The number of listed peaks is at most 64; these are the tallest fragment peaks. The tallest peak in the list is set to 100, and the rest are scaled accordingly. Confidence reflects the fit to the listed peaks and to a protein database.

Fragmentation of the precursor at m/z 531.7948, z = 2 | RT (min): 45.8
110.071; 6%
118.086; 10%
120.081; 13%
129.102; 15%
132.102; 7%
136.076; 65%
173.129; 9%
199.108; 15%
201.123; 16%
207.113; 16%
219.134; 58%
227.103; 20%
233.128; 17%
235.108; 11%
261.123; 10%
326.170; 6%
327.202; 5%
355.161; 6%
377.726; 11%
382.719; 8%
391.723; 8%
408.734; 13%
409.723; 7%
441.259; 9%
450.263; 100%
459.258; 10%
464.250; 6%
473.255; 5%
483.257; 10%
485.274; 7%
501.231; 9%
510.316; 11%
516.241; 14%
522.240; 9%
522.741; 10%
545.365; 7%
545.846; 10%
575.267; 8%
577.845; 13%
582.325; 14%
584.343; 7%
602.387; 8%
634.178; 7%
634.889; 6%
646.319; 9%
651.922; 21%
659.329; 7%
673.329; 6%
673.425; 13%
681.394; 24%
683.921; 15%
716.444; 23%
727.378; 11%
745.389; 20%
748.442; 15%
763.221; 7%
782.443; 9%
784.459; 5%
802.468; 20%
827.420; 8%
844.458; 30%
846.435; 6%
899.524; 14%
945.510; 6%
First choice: YPEQKVVTV
Conf.: confident
Mods: none | Calculated mass: 1061.5757 Da | Error: -0.6 ppm | Explained intensity: 59% | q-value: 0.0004 | Protein: Vacuolar protein sorting-associated protein 29 (VPS29, Q9UBQ0) | Location: 69-77 | Species: Homo sapiens | Order not fixed by the main ion series: none
Labelled peaks: 118.086: y1+; 219.134: y2+; 545.365: y5+; 673.425: y6+; 802.468: y7+; 899.524: y8+; 450.263: y8++; 261.123: b2+; 646.319: b5+; 745.389: b6+; 844.458: b7+; 945.510: b8+; 473.255: b8++; 201.123: y2-H2O+; 784.459: y7-H2O+; 441.259: y8-H2O++; 727.378: b6-H2O+; 464.250: b8-H2O++; 233.128: a2+; 199.108: int PE-CO; 227.103: int PE; 355.161: int PEQ; 483.257: int PEQK; 485.274: int EQKV; 582.325: int PEQKV; 681.394: int PEQKVV; 136.076: imm. Y

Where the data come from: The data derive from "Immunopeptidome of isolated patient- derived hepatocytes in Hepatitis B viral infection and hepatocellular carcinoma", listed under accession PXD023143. Source species: Homo sapiens. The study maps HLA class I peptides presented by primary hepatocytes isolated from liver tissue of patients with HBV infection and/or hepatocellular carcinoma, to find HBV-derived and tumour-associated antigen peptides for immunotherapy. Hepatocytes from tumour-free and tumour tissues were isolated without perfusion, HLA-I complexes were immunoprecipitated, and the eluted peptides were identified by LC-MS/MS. Sample details: extract: HLA-I bound peptides (immunoprecipitation). No enzymatic digestion preceded the measurement of these peptides. MS instrument: Orbitrap Fusion Lumos | fragmentation: HCD.